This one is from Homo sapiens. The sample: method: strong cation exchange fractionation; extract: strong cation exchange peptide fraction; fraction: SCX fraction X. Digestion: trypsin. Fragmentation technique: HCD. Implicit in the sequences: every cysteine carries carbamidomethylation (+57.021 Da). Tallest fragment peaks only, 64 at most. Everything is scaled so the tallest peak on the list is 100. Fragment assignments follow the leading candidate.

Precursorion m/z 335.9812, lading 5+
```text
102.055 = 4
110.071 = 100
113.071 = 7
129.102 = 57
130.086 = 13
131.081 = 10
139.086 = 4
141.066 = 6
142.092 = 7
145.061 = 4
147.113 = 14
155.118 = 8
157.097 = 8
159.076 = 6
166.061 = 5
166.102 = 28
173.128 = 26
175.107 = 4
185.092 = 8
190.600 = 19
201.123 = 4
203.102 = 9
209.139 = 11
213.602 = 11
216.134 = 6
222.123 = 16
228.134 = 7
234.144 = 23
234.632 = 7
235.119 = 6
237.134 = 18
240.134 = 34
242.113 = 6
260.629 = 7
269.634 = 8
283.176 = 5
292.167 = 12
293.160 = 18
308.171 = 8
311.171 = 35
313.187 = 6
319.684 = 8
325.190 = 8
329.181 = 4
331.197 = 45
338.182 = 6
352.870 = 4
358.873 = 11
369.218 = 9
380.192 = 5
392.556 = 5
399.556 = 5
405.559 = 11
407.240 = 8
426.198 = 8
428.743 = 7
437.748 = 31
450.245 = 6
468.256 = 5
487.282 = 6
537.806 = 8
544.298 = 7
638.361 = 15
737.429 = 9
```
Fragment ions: 147.113 y1, 234.144 y2, 331.197 y3, 166.102 y3^2, 468.256 y4, 234.632 y4^2, 638.361 y6, 319.684 y6^2, 737.429 y7, 369.218 y7^2, 437.748 y8^2, 292.167 y8^3, 487.282 y9^2, 325.190 y9^3, 537.806 y10^2, 358.873 y10^3, 392.556 y11^3, 329.181 b3, 129.102 y1-H2O, 130.086 y1-NH3, 216.134 y2-H2O, 313.187 y3-H2O, 157.097 y3-H2O^2, 450.245 y4-H2O, 428.743 y8-H2O^2, 240.134 b2-H2O, 311.171 b3-H2O, 426.198 b4-H2O, 213.602 b4-H2O^2, 242.113 b5-H2O^2, 102.055 a1, 131.081 internal GT-CO, 141.066 internal GT-H2O, 159.076 internal GT, 173.128 internal TV-CO, 175.107 internal TT-CO, 185.092 internal PS, 201.123 internal TV, 203.102 internal TT, 209.139 internal VH-CO, 235.119 internal HP, 237.134 internal VH, 308.171 internal GIH, 338.182 internal TVH, 407.240 internal HVGI, 110.071 imm. H
Peptide call: EKAN(deam)GTTVHVGIHPSK
Assignment confidence: 99%
Modifications: deamidation on N4
Elemental formula: C72H118N22O24
Calculated monoisotopic mass: 1674.8689 Da
Error: +0.4 ppm
Share of listed intensity explained: 82%
Bond coverage: 11 of 15
Residues the ladder does not order: E1-A3, N4-G5, G11-I12